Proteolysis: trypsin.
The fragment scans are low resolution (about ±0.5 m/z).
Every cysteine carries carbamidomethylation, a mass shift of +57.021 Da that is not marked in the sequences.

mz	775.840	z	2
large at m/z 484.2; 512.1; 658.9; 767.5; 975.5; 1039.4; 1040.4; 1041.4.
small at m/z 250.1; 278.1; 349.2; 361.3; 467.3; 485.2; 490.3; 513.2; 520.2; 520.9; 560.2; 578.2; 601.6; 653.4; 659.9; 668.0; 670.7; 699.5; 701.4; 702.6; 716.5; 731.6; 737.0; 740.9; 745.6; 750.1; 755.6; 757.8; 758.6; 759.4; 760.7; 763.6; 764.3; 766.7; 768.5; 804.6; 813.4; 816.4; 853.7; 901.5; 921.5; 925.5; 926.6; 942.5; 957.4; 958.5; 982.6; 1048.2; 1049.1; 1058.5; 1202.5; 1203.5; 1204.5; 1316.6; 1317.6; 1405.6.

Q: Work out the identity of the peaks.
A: y3 (361.3); y4 (490.3); y5 (653.4); y6 (813.4); y7 (942.5); y8 (1039.4); y8++ (520.2); y9 (1202.5); y10 (1316.6); y10++ (658.9); b3 (349.2); b4 (512.1); a4 (484.2); precursor-H2O++ (766.7); b4 13C (513.2); y8 13C (1040.4); y9 13C (1203.5); y10 13C (1317.6)

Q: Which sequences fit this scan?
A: AYNYPECYELTK (0.90)

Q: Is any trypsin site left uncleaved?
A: Zero missed sites.

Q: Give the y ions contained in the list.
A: y3, y4, y5, y6, y7, y8, y9 and y10.